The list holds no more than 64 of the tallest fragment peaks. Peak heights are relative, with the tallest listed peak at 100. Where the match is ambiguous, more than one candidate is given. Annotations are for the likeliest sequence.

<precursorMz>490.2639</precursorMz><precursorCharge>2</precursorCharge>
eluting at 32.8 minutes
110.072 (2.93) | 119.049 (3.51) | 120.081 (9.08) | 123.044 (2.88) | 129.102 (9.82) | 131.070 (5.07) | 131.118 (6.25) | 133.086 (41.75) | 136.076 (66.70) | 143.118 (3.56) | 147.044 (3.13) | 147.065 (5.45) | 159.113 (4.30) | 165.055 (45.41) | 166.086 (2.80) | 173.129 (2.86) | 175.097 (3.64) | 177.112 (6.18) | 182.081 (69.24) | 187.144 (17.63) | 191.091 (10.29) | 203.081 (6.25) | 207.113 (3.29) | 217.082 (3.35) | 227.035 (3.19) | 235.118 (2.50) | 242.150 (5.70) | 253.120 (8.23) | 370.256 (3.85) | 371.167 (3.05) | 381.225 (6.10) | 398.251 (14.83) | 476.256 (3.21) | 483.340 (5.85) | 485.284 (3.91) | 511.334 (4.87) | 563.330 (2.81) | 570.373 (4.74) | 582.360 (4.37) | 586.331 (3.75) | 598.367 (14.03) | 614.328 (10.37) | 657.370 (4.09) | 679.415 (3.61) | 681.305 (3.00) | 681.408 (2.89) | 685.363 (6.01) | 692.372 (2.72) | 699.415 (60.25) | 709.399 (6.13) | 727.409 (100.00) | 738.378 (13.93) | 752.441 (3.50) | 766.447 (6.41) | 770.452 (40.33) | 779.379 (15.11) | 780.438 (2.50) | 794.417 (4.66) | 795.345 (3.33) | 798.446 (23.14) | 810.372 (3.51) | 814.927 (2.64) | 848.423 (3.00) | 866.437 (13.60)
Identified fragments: y1 (182.081); y2 (253.120); y6 (738.378); y7 (866.437); b2 (242.150); b3 (398.251); b4 (511.334); b5 (598.367); b6 (727.409); b7 (798.446); y7-H2O (848.423); b3-NH3 (381.225); b6-H2O (709.399); b7-H2O (780.438); a3 (370.256); a4 (483.340); a5 (570.373); a6 (699.415); a7 (770.452); int(SE) (217.082); int(QRIS) (485.284); immonium Y (136.076)
Top candidate: LQRISEAY
Confidence: 99%
Other contenders: none
PTMs: none | Molecular formula: C43H70N12O14 | Precursor mass error: -0.2 ppm | Protein match: Angiomotin-like protein 1 (AMOTL1, Q8IY63) | Position in protein: 476-483 | Organism: Homo sapiens | Neutral mass: 978.513 Da | Order not fixed by the main ion series: none

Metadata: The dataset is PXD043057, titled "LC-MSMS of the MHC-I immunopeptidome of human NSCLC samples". Species of origin: Homo sapiens. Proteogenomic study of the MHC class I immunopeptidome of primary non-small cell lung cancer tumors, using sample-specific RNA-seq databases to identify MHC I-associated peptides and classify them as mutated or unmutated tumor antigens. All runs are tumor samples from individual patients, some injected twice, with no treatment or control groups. Conditions of this sample: material: lung tumor tissue; clinical group: non-small cell lung carcinoma; extract: MHC class I immunoprecipitation (W6/32), eluted peptides. Was there a digestion step? No, the peptides were measured without protease treatment. Data were collected on orbitrap.